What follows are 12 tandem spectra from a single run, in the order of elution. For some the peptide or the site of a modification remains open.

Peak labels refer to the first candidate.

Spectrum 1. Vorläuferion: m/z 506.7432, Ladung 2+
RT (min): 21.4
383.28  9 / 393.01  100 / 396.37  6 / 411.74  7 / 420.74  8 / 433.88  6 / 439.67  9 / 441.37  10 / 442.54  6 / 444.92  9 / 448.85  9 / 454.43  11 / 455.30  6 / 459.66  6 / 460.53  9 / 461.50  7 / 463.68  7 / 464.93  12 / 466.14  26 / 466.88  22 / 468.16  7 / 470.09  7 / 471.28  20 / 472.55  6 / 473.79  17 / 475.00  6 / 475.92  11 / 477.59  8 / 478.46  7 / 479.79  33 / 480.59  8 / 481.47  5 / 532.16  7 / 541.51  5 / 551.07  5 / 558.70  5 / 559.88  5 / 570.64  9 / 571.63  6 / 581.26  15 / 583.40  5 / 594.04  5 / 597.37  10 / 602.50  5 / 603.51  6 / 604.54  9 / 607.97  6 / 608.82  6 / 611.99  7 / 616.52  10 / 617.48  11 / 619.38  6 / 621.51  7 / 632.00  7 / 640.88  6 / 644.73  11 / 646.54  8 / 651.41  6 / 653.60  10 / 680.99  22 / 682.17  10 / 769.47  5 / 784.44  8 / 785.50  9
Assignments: nothing assigned
Peptide call: not identified

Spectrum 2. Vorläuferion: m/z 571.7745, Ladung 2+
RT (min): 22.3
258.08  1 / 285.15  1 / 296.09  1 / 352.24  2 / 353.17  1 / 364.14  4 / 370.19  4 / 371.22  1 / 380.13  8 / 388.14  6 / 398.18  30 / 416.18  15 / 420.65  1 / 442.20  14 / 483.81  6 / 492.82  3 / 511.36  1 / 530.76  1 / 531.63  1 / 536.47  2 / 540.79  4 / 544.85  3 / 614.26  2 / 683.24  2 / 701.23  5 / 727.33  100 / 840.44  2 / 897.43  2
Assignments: nothing assigned
Peptide call: unassigned

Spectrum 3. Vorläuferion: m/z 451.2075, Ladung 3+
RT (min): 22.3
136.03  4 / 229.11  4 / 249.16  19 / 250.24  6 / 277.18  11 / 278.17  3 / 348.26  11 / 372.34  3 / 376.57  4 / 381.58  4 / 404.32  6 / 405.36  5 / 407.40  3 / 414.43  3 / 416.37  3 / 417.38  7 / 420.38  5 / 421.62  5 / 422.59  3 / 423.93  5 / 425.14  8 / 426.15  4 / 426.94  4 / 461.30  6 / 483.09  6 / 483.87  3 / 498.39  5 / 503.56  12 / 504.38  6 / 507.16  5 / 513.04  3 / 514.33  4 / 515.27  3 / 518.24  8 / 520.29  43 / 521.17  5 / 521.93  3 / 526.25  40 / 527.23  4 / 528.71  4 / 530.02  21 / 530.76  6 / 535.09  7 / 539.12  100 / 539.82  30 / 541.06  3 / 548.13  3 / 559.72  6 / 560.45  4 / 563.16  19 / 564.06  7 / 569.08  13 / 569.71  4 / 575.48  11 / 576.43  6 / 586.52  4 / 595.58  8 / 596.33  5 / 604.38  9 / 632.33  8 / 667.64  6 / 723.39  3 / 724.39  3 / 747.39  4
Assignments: nothing assigned
Peptide call: none found

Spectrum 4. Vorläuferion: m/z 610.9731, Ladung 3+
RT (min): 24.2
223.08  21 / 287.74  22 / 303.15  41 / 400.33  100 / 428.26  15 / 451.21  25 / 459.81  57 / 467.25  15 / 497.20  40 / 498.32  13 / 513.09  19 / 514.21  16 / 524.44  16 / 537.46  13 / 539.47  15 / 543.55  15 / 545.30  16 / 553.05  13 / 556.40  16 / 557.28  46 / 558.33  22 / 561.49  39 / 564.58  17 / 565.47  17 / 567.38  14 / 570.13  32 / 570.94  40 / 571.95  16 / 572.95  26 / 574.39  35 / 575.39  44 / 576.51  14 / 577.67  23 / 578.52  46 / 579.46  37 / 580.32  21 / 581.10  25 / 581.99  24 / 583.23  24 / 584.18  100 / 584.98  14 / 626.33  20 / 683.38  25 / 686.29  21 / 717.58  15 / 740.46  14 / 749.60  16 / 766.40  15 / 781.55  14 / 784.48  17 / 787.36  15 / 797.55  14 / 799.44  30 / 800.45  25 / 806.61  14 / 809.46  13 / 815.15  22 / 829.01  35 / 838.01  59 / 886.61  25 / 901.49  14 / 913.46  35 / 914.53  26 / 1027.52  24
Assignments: nothing assigned
Peptide call: no confident match

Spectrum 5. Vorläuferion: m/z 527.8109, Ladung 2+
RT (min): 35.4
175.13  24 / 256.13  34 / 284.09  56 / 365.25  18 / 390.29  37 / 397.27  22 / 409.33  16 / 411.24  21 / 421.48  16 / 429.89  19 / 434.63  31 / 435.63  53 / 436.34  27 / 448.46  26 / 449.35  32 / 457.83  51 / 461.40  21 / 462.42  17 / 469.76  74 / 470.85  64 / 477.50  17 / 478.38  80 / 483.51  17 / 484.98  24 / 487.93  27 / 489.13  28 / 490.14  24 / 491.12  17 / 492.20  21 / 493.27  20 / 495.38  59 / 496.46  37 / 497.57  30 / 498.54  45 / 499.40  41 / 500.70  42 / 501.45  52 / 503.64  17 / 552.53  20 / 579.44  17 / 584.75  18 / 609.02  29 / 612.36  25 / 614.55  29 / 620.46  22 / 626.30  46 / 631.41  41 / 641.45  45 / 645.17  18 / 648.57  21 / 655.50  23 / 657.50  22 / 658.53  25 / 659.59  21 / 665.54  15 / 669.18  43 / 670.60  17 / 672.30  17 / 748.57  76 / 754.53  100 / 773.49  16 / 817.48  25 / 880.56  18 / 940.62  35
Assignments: nothing assigned
Peptide call: not identified

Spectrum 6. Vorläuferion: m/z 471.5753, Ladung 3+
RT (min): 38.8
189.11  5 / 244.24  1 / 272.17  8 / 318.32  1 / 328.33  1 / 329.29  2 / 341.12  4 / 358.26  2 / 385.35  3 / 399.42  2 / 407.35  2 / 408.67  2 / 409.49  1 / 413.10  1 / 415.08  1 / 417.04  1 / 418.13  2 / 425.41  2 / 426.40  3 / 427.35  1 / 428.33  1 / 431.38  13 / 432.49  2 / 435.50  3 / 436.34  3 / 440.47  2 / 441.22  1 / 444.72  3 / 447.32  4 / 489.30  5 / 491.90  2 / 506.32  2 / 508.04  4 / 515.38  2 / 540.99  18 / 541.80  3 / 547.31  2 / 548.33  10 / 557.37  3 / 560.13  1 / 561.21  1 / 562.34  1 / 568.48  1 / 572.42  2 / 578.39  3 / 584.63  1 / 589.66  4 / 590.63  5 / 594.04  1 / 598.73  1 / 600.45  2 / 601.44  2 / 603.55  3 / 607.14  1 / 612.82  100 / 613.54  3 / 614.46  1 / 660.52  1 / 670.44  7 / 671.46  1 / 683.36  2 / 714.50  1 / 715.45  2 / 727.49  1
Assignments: 329.29: y3, 508.04: y10++
Peptide call: GGRAGGSAGQWVGPR (50%)

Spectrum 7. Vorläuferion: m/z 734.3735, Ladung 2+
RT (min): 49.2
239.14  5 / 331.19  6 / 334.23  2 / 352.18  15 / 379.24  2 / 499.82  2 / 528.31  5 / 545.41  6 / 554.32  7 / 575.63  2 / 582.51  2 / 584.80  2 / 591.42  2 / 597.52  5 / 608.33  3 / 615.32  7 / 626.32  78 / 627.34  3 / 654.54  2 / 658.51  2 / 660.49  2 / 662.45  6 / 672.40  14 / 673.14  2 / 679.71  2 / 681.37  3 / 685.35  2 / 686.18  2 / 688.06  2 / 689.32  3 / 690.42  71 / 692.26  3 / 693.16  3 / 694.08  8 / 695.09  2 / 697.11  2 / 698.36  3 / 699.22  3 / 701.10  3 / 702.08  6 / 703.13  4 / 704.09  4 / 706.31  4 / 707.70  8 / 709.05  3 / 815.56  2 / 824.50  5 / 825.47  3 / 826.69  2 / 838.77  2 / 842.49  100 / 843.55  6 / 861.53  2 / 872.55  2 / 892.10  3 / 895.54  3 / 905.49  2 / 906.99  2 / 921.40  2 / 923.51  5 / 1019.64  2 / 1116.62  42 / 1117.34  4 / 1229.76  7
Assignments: nothing assigned
Peptide call: not identified

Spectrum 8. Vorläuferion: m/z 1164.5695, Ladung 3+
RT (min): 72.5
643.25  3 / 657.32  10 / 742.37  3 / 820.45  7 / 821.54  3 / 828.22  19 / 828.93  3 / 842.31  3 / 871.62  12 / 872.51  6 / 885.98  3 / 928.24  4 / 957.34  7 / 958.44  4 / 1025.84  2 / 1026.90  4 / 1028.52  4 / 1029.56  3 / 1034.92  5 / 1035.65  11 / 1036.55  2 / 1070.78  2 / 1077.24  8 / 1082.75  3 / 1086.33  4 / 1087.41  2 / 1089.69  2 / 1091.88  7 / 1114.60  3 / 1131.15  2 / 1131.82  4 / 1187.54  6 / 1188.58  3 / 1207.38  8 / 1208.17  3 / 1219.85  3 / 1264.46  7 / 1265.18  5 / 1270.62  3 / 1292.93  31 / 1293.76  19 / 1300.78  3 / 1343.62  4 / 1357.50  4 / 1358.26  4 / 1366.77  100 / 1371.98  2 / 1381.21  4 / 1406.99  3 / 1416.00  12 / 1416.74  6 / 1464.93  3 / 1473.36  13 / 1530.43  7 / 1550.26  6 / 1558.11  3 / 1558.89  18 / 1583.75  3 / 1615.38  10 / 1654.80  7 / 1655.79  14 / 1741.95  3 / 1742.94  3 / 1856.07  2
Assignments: nothing assigned
Peptide call: no peptide assigned

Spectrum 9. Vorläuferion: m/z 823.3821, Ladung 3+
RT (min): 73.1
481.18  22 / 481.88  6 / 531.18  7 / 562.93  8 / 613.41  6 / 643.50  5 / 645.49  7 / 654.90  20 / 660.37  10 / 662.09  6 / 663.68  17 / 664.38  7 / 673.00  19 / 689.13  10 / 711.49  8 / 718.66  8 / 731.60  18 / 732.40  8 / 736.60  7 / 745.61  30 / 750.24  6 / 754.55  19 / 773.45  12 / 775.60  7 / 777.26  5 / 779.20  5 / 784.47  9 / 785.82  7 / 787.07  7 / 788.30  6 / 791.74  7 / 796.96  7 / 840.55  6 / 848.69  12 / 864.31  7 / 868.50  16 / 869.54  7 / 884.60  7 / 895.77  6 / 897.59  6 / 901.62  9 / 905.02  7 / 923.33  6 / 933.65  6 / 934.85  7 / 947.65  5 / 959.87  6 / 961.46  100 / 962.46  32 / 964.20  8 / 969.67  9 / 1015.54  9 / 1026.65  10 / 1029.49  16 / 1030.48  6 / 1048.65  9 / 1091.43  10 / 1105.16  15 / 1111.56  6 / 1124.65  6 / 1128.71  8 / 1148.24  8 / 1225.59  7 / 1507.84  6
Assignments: 750.24: y6, 864.31: y7, 961.46: y8, 481.18: y8++, 1124.65: y9, 562.93: y9++, 1225.59: y10, 868.50: b8, 1015.54: b9, 1128.71: b10, 673.00: b12++, 1507.84: b13, 754.55: b13++, 848.69: y14-H2O++, 745.61: b13-H2O++, 869.54: b8 13C, 962.46: y8 13C
Peptide call: DNFHGLAIFLDTYPNDETTER (90%)

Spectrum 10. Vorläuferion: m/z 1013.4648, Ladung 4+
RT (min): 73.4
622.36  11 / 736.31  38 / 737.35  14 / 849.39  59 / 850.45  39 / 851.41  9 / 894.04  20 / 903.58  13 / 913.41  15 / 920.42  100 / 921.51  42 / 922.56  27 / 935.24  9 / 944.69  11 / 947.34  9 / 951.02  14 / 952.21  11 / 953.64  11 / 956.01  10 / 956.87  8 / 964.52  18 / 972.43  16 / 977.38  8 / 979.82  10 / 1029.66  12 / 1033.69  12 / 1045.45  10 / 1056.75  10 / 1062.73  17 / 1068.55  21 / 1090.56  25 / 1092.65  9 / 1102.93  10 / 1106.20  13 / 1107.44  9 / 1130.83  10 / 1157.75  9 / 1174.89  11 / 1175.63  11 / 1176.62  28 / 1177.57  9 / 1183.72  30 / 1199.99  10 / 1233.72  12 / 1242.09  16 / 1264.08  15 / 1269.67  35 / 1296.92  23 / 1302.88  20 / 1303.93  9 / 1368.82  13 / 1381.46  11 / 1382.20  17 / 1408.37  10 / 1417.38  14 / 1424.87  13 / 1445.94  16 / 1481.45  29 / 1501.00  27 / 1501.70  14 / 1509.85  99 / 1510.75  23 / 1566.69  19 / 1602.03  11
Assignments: nothing assigned
Peptide call: unidentified

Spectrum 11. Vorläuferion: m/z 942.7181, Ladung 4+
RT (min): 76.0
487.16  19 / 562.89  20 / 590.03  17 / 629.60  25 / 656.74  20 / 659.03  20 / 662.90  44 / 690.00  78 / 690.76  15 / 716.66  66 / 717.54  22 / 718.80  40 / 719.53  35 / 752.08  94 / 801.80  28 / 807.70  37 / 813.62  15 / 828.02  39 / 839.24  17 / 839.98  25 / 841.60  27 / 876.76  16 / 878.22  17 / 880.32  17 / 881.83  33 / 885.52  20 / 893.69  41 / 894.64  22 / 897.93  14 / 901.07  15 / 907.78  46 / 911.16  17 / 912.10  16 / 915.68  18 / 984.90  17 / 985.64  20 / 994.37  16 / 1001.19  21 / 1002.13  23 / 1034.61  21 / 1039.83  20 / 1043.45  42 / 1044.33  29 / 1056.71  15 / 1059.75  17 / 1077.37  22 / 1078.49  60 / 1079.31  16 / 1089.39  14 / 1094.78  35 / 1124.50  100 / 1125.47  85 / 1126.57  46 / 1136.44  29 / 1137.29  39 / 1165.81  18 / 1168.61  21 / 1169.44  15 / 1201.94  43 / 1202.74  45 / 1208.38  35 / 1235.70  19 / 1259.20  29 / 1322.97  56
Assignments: nothing assigned
Peptide call: not identified

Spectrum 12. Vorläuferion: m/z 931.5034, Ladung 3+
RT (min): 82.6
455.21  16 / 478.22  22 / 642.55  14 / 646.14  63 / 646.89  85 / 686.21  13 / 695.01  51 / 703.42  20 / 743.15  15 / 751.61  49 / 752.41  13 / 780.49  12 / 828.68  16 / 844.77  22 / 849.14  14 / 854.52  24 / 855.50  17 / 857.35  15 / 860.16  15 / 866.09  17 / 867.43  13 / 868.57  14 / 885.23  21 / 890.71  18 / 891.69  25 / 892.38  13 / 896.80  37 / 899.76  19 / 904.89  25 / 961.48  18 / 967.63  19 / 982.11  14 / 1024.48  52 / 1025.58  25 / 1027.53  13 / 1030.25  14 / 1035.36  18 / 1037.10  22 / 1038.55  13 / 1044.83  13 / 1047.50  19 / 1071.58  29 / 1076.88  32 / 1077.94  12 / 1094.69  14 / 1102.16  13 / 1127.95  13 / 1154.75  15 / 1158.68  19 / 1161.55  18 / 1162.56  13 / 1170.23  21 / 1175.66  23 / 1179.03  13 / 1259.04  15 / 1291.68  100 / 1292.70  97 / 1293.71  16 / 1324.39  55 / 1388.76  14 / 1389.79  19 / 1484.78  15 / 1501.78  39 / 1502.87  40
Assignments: 478.22: y4, 854.52: y7, 967.63: y8, 1024.48: y9, 1291.68: y12, 455.21: b5, 1161.55: b12, 1388.76: b14, 695.01: b14++, 1501.78: b15, 751.61: b15++, 885.23: b18++, 1027.53: b21++, 1076.88: b22++, 855.50: y7 13C, 1025.58: y9 13C, 1162.56: b12 13C, 1292.70: y12 13C, 1502.87: b15 13C
Peptide call: NVVAATSGLNSFNLIPAVGLNVYSMLK (90%)

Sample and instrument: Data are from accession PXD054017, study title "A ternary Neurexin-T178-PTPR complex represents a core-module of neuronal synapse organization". The study covers Mus musculus and Rattus norvegicus. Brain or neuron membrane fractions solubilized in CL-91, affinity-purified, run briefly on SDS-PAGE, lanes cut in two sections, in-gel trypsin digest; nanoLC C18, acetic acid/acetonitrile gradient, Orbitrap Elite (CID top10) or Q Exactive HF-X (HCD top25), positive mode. Experimental condition: material: brain membrane fraction; treatment: affinity purification with anti-GBRG2; method: Orbitrap Elite, CID top10. Digested with trypsin. Method used for fragmentation: CID. MS2 resolution: low (0.5 m/z tolerance).